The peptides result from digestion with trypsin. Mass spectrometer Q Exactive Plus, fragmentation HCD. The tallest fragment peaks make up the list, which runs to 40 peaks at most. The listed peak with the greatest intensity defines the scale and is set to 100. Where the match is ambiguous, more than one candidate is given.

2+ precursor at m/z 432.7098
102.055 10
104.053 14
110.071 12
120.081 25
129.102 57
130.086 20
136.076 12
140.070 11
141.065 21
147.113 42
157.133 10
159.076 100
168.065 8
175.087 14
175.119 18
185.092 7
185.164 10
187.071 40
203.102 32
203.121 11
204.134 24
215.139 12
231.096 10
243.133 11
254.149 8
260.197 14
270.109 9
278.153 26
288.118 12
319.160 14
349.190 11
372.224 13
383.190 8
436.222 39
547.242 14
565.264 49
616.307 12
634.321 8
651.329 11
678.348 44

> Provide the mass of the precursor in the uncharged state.
863.405 Da; that is (m/z − 1.00728) times 2.

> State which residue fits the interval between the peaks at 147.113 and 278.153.
Observed difference: 131.040. Matching residue: methionine (M). Residue mass: 131.040.

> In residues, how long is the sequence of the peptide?
A total of 8 residues.

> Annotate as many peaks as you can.
immonium E (102.055), immonium M (104.053), y1-H2O (129.102), y1-NH3 (130.086), y1 (147.113), a2 (159.076), b2 (187.071), int(LE-CO) (215.139), int(LE) (243.133), int(ESA-H2O) (270.109), y2 (278.153), int(ESA) (288.118), y3 (349.190), y4 (436.222), y5 (565.264), y6 (678.348)

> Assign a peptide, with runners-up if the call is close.
DALESAMK
How sure: near certain

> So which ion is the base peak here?
Assignment for m/z 159.076: a2, i.e. the first 2 residues (DA), charge 1+, minus CO.

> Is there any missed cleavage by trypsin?
Missed cleavages: none.